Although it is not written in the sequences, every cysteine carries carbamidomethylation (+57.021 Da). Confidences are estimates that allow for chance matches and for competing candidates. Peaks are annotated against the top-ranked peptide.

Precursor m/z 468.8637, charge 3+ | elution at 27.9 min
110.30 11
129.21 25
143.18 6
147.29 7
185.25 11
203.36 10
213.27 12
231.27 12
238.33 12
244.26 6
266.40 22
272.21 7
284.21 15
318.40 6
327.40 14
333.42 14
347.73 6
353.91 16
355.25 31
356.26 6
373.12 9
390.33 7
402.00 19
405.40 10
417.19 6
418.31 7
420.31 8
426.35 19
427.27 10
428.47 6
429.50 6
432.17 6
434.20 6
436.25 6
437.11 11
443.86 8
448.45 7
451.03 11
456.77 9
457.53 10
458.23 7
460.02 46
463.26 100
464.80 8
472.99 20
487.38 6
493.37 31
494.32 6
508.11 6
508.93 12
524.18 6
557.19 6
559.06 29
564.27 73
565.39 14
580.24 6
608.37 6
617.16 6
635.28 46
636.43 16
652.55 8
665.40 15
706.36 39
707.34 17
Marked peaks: {"608.37": "y5+", "665.40": "y6+ +G", "402.00": "y7++ +H", "437.11": "y8++ +A", "472.99": "y9++ +A", "559.06": "y11++ +TA", "426.35": "y12+++ +C", "373.12": "b3-NH3+ or y11+++", "463.26": "p-H2O+++", "110.30": "imm H"}
Peptide call: QCTAAAHGGSECR
How sure: near certain, 99%
Elemental formula: C52H85N21O21S2; Bonds covered: 7 of 12; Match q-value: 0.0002; Source protein: Adhesion G protein-coupled receptor B3 (Adgrb3, Q80ZF8); Residues: 426-438; Organism: Mus musculus; Order taken from the database: T3-A4, G9-R13

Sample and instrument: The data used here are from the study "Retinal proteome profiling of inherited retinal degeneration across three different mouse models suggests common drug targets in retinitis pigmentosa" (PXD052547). The sample was prepared from Mus musculus. The study profiles the retinal proteome of three inherited retinal degeneration mouse models (rd10, RhoP23H/WT and Rpe65 knockout) against age- and sex-matched wild-type mice to find shared disease pathways and drug targets in retinitis pigmentosa. Cohorts were raised at two institutions and measured in three facilities with data-dependent or data-independent acquisition. The runs here are P23H heterozygous retinas from one data-dependent acquisition cohort. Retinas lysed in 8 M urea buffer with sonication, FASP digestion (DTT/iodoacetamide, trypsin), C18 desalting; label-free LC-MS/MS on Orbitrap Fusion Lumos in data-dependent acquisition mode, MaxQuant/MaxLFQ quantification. Sample details: material: retina; genotype: RhoP23H/WT heterozygous; health: retinitis pigmentosa model (autosomal dominant). Protease used: trypsin. Acquisition: HCD on Orbitrap Fusion Lumos. Expect fragment mass errors of up to 0.5 m/z.